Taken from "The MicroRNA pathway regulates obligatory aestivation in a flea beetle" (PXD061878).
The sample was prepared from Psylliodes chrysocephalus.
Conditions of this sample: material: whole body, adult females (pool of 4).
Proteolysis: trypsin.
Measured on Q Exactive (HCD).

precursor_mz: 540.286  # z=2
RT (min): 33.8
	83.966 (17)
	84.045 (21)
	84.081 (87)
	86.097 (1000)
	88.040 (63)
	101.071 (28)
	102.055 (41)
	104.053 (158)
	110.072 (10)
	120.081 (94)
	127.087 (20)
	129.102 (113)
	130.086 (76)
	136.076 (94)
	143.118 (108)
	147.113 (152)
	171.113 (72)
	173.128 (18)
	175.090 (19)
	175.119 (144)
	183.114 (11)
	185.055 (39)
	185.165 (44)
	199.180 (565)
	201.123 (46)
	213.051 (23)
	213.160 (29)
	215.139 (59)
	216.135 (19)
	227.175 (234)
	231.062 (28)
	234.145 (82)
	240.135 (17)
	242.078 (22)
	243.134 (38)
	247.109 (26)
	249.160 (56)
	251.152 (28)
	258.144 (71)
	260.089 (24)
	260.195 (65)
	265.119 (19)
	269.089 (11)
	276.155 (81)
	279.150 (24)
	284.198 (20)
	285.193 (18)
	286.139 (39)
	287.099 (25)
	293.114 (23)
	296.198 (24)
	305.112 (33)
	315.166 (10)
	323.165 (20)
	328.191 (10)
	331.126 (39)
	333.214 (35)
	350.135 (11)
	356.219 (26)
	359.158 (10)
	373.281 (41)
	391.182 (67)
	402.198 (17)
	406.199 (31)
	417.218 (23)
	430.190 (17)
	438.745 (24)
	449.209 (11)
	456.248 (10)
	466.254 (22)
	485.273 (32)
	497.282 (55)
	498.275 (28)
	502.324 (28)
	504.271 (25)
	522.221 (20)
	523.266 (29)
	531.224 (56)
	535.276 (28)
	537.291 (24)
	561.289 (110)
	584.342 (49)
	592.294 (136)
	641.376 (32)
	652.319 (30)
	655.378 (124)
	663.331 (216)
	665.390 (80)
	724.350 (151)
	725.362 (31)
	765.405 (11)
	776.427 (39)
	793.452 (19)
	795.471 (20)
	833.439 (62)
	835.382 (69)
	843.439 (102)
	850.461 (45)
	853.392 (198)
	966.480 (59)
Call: LLEYGLDEK
Reliability: almost certain
Also possible: none close
Theoretical neutral mass: 1078.5546 Da
Intensity explained: 57%
Bond coverage: 8 of 8
Observed mass: 1078.557 Da
Residues the ladder does not order: none
Ions assigned: {"147.11": "y1", "276.16": "y2", "391.18": "y3", "504.27": "y4", "561.29": "y5", "724.35": "y6", "853.39": "y7", "966.48": "y8", "227.18": "b2", "356.22": "b3", "129.10": "y1-H2O", "130.09": "y1-NH3", "258.14": "y2-H2O", "835.38": "y7-H2O", "199.18": "a2", "143.12": "int(GL-CO)", "171.11": "int(GL)", "215.14": "int(LE-CO)", "243.13": "int(LE)", "265.12": "int(EY-CO)", "286.14": "int(GLD)", "293.11": "int(EY)", "350.14": "int(EYG)", "406.20": "int(LEY)", "84.05": "imm. E-H2O", "84.08": "imm. K-NH3", "86.10": "imm. L/I", "88.04": "imm. D", "102.06": "imm. E", "136.08": "imm. Y"}